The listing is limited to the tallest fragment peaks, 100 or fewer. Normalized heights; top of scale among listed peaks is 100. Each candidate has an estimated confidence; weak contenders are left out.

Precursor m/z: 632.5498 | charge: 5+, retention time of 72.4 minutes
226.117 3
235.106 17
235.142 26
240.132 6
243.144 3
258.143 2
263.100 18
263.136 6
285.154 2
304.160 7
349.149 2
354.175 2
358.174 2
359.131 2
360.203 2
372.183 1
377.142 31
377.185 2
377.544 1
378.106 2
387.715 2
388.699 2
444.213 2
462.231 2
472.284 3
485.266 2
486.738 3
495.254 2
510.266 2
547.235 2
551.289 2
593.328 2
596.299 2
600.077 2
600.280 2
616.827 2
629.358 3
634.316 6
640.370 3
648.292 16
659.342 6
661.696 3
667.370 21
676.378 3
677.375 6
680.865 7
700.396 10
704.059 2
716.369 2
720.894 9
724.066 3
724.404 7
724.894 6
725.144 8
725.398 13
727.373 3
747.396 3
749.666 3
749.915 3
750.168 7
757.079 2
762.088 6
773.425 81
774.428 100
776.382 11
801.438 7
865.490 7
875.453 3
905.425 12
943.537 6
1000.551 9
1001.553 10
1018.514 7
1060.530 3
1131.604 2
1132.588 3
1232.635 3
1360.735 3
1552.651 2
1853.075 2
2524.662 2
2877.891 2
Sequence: YVNKEIQNAVNGVKQIKTLIEKTNEER
Chance of being right: 99%
Modified residues: none; Theoretical neutral mass: 3157.7095 Da; Cleavages seen: 20 of 26; From protein: Clusterin (CLU, P10909); Location: 41-67; Taxon: Homo sapiens; Stretches of unproven order: Y1-V2, K4-E5, G12-V13, Q15-I16, N24-E25, E26-R27
Peak identities:
mz,ion
235.142,a2+
667.370,y17+++
648.292,y5+
905.425,y7+
776.382,y6+
700.396,y18+++
1000.551,y17++
1018.514,y8+
304.160,y2+
801.438,y13++
724.404,y19+++ M+1
865.490,y14++
680.865,y11++
263.136,b2+
762.088,y20+++
943.537,y16++
634.316,b5+
747.396,b6+
875.453,b7+
1232.635,y10+
629.358,y16+++
486.738,b8-NH3++
1360.735,y11+
724.066,y19+++
1060.530,b9+
616.827,y10++
1131.604,y9+
354.175,int. NKE-H2O
377.185,b3+
444.213,y7-H2O++
485.266,int. NKEI
285.154,int. NAV
495.254,b8++
388.699,y6++
547.235,y4+
372.183,int. NKE

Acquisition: Species of origin: Homo sapiens. The digestion used trypsin. Fragmentation by HCD.